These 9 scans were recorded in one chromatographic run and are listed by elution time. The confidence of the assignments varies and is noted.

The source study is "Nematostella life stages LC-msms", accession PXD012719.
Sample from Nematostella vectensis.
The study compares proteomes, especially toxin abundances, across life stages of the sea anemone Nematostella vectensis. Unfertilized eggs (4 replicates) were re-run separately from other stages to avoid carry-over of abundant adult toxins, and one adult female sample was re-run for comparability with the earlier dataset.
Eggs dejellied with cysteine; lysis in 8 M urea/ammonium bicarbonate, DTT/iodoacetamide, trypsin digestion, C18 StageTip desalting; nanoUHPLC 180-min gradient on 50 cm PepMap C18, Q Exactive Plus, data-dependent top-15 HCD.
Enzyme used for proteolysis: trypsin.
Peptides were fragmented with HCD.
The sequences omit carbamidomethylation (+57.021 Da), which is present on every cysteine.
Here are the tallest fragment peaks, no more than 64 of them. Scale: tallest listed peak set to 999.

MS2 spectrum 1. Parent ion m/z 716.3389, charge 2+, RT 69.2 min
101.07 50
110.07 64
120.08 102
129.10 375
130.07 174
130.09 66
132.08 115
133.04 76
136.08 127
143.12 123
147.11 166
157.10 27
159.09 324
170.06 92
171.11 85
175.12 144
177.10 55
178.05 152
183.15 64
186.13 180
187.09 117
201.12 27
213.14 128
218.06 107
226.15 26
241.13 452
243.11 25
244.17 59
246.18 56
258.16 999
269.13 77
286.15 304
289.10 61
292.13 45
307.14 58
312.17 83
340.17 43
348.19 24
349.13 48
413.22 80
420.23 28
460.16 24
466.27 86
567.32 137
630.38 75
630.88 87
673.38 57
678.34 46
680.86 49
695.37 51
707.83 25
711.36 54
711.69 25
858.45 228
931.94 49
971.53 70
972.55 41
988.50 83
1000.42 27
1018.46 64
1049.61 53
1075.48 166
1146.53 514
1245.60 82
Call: WVAGCYQTGYVK
ID confidence: 99%
Elemental formula: C66H94N16O18S
Monoisotopic mass: 1430.6653 Da
Matched intensity: 55%
Ion assignments: immonium Q at 101.07 | y1-H2O at 129.10 | y1-NH3 at 130.09 | immonium C(cam) at 133.04 | immonium Y at 136.08 | internal VA-CO at 143.12 | y1 at 147.11 | immonium W at 159.09 | internal VA at 171.11 | internal GC at 218.06 | y2 at 246.18 | a2 at 258.16 | b2 at 286.15 | internal AGC at 289.10 | internal YQ at 292.13 | y6++ at 348.19 | y4 at 466.27 | y5 at 567.32 | y6-NH3 at 678.34 | y6 at 695.37 | p-NH3++ at 707.83 | y8 at 1018.46 | y9 at 1075.48 | y10 at 1146.53 | y11 at 1245.60

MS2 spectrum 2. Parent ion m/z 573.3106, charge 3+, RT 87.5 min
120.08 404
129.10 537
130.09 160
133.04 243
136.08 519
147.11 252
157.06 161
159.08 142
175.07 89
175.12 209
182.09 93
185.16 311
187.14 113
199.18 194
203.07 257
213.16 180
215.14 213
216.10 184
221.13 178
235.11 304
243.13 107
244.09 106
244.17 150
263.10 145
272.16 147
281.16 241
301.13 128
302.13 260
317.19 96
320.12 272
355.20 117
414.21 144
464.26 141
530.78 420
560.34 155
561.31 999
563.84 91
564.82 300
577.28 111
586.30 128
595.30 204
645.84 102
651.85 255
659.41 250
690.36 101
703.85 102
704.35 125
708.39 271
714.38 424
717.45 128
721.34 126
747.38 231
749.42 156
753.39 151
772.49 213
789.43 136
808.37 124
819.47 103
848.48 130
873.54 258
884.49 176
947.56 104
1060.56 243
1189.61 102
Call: SDVLIEPFRPGVMEK picked at isotope +1
ID confidence: 80%
Ion assignments: immonium F at 120.08 | y1-H2O at 129.10 | y1-NH3 at 130.09 | y1 at 147.11 | a2 at 175.07 | b2 at 203.07 | b3 at 302.13 | y9++ at 530.78 | y10-H2O++ at 586.30 | y10++ at 595.30 | y11++ at 651.85 | y12++ at 708.39 | y9 at 1060.56 | y10 at 1189.61

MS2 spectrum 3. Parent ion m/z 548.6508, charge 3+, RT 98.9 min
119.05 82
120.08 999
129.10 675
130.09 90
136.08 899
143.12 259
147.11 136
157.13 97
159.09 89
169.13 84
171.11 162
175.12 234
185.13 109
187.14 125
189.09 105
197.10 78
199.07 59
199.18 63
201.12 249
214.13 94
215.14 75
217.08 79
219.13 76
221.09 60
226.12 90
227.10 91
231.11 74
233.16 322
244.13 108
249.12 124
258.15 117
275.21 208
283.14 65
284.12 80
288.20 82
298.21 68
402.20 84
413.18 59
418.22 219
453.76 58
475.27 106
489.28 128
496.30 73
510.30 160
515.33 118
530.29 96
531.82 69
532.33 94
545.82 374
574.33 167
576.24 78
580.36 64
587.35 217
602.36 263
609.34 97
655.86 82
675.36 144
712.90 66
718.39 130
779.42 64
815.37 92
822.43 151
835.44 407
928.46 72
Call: GRPAKPDALLALYGLS picked at isotope +2
ID confidence: 85%
Elemental formula: C75H124N20O21
Monoisotopic mass: 1640.9250 Da
Matched intensity: 25%
Ion assignments: immonium Y at 136.08 | b2-NH3 at 197.10 | y2-H2O at 201.12 | b2 at 214.13 | y2 at 219.13 | y3-H2O at 258.15 | internal PDA at 284.12 | internal ALL at 298.21 | b9++ at 453.76 | b10++ at 510.30 | b11++ at 545.82 | b12++ at 602.36

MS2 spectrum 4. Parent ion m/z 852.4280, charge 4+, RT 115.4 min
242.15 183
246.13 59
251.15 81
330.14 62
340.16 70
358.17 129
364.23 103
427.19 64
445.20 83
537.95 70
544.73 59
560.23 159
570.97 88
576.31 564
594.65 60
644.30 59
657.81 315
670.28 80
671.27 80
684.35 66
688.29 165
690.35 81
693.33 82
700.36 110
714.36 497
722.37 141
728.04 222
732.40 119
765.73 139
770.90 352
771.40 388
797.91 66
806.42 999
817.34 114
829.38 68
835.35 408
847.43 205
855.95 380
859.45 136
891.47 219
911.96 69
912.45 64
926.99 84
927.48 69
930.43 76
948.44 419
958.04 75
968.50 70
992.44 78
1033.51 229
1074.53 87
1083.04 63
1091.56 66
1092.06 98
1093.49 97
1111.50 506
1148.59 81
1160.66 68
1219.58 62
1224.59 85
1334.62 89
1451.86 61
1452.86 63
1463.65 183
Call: ILHTAWHPNEDIIAVAATNNLYLFQDSHTT picked at isotope +1
ID confidence: 90%
Elemental formula: C154H229N41O47
Monoisotopic mass: 3404.6790 Da
Matched intensity: 74%
Ion assignments: internal AVA at 242.15 | internal LH at 251.15 | internal TNN at 330.14 | y3-H2O at 340.16 | y3 at 358.17 | b3 at 364.23 | y4-H2O at 427.19 | y4 at 445.20 | b14+++ at 537.95 | y5 at 560.23 | b15+++ at 570.97 | b16+++ at 594.65 | b11++ at 657.81 | y6-H2O at 670.28 | y6-NH3 at 671.27 | y6 at 688.29 | b12++ at 714.36 | b20+++ at 728.04 | b21+++ at 765.73 | b13++ at 770.90 | b13++ M+1 at 771.40 | b14-NH3++ at 797.91 | b14++ at 806.42 | y7-H2O at 817.34 | y7 at 835.35 | b15-NH3++ at 847.43 | b15++ at 855.95 | b7 at 859.45 | b16++ at 891.47 | b17++ at 926.99 | y8-H2O at 930.43 | y8 at 948.44 | b18-H2O++ at 968.50 | b20-NH3++ at 1083.04 | b20++ at 1091.56 | b20++ M+1 at 1092.06 | y9-H2O at 1093.49 | y9 at 1111.50 | y10 at 1224.59

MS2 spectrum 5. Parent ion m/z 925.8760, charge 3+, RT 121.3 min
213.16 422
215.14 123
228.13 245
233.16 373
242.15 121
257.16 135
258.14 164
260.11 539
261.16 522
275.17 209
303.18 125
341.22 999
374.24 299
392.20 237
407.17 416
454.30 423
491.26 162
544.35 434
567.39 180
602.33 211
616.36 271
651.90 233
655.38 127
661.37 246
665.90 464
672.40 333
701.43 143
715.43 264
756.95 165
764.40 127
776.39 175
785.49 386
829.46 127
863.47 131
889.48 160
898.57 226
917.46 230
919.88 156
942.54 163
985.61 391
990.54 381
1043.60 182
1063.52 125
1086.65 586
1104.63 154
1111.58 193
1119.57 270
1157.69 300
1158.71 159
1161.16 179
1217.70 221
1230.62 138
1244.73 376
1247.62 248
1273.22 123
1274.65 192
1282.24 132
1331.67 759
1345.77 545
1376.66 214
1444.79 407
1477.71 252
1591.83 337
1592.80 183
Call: IVQLLNDKHLGVVTSATSLIQGLVQK picked at isotope +1
ID confidence: 99%
Elemental formula: C124H216N34O37
Monoisotopic mass: 2773.6066 Da
Matched intensity: 50%
Ion assignments: b2 at 213.16 | internal VQ at 228.13 | internal QL at 242.15 | y2-H2O at 257.16 | y2-NH3 at 258.14 | y2 at 275.17 | b3 at 341.22 | y3 at 374.24 | b4 at 454.30 | y5 at 544.35 | b5 at 567.39 | b11++ at 616.36 | y6-NH3 at 655.38 | b12++ at 665.90 | y6 at 672.40 | b13++ at 715.43 | b14-H2O++ at 756.95 | y7 at 785.49 | y8 at 898.57 | y9 at 985.61 | b9-H2O at 1043.60 | y10 at 1086.65 | y11 at 1157.69 | y22++ at 1161.16 | y23++ at 1217.70 | y12 at 1244.73 | y24-NH3++ at 1273.22 | y13 at 1345.77

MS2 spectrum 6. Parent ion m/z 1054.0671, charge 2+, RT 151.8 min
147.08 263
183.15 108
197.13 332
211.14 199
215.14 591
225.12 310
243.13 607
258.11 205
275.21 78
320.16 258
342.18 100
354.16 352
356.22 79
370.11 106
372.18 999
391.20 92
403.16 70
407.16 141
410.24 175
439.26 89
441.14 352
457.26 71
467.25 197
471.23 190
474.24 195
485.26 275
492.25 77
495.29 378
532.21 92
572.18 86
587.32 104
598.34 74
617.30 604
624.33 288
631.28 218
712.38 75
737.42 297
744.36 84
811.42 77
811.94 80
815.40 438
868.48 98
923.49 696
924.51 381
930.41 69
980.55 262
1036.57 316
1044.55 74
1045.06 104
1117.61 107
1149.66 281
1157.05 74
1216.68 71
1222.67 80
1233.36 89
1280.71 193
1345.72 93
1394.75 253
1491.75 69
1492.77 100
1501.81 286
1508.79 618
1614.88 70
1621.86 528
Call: ELEILNNMLIWLEGYKK picked at isotope +1
ID confidence: 99%
Elemental formula: C98H156N22O27S
Monoisotopic mass: 2105.1231 Da
Matched intensity: 55%
Ion assignments: a2 at 215.14 | b2-H2O at 225.12 | b2 at 243.13 | y2 at 275.21 | b3-H2O at 354.16 | internal LEI at 356.22 | b3 at 372.18 | a4 at 457.26 | b4-H2O at 467.25 | b4 at 485.26 | y4 at 495.29 | b5 at 598.34 | y5 at 624.33 | b6 at 712.38 | y6 at 737.42 | y7 at 923.49 | y8 at 1036.57 | p-H2O++ at 1044.55 | p-NH3++ at 1045.06 | y9 at 1149.66 | y10 at 1280.71 | y11 at 1394.75 | y12-NH3 at 1491.75 | y12 at 1508.79 | y13 at 1621.86

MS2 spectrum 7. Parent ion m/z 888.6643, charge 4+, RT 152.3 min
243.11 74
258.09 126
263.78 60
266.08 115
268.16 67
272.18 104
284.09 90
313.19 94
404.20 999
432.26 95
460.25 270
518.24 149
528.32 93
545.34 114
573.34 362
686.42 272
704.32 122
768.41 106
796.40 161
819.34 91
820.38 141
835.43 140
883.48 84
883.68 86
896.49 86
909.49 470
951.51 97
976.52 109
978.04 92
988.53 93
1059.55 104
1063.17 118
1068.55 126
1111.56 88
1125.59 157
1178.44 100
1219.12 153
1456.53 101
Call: GALAFLIPPITNCLINQEEYDDEDDWNPCK picked at isotope +1
ID confidence: 80%
Ion assignments: internal NQ at 243.11 | internal PC at 258.09 | b4 at 313.19 | y3 at 404.20 | a5 at 432.26 | b5 at 460.25 | y4 at 518.24 | a6 at 545.34 | b6 at 573.34 | b7 at 686.42 | y5 at 704.32 | y6 at 819.34 | y9 at 1178.44 | y11 at 1456.53

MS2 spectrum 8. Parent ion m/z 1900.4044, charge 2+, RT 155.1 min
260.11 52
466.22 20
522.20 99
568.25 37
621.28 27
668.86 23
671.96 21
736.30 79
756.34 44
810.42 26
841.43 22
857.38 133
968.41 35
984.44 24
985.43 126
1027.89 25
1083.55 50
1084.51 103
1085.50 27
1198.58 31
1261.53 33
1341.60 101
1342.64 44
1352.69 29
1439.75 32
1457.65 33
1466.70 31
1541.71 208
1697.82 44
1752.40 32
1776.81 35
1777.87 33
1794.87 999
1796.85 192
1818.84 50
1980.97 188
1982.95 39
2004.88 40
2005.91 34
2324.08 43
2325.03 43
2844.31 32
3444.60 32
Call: CVFDVDPEEGLTLTELWPGVSIQEVQTSTGCGFK picked at isotope +1
ID confidence: 90%
Elemental formula: C167H256N40O57S2
Monoisotopic mass: 3797.7804 Da
Matched intensity: 71%
Ion assignments: b2 at 260.11 | b4 at 522.20 | y5 at 568.25 | b5 at 621.28 | b6 at 736.30 | y7 at 756.34 | y8 at 857.38 | y9-NH3 at 968.41 | y9 at 985.43 | y10 at 1084.51 | b11 at 1261.53 | y12 at 1341.60 | b13-H2O at 1457.65 | y14 at 1541.71 | y16 at 1697.82 | y17 at 1794.87 | b16 at 1818.84 | y18 at 1980.97

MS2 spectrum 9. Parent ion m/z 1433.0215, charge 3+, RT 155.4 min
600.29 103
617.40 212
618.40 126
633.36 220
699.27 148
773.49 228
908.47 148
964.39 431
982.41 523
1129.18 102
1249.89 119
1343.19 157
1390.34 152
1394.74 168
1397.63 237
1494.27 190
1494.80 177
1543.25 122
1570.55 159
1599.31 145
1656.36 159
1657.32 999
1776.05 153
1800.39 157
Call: FGYTDDPSVPDDSITPTFAASVFYVENERWDGVPFILK picked at isotope +2
ID confidence: 60%
Ion assignments: y5 at 617.40 | b6 at 699.27 | y7 at 773.49 | b9 at 982.41 | y23++ at 1343.19 | y29++ at 1657.32